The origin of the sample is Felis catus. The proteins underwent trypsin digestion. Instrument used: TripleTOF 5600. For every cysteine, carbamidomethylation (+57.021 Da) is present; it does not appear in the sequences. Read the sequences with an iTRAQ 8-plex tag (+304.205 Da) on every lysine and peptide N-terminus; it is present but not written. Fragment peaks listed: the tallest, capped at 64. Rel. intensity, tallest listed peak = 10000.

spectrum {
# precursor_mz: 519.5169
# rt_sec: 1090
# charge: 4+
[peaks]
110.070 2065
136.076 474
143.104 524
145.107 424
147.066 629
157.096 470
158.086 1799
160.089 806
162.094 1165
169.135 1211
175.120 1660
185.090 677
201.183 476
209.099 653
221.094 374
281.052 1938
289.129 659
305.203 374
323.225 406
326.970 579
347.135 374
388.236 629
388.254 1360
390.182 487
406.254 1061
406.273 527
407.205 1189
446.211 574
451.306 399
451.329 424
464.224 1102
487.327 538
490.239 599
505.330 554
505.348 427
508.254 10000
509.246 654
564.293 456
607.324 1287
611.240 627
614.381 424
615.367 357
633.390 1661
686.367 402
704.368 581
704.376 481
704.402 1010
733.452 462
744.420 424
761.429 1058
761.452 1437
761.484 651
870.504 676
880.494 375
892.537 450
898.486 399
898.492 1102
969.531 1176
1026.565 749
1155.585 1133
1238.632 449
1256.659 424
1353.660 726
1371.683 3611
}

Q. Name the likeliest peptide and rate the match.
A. TVQQHAGETDPVTTMR - confident

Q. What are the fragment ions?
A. imm H (110.070), y1 (175.120), y2-NH3 (289.129), y3-NH3 (390.182), b1 (406.254), y3 (407.205), b2-H2O (487.327), y4-H2O (490.239), b2 (505.330), y4 (508.254), y5 (607.324), b3-H2O (615.367), b3 (633.390), y6-H2O (686.367), y6 (704.376), a4 (733.452), b4-NH3 (744.420), b4 (761.452), b5-H2O (880.494), b5 (898.492), b6 (969.531), b7 (1026.565), b8 (1155.585), b9-H2O (1238.632), b9 (1256.659), b10-H2O (1353.660), b10 (1371.683)

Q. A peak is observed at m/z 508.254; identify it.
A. m/z 508.254: y4, the last 4 residues (TTMR), charge 1+.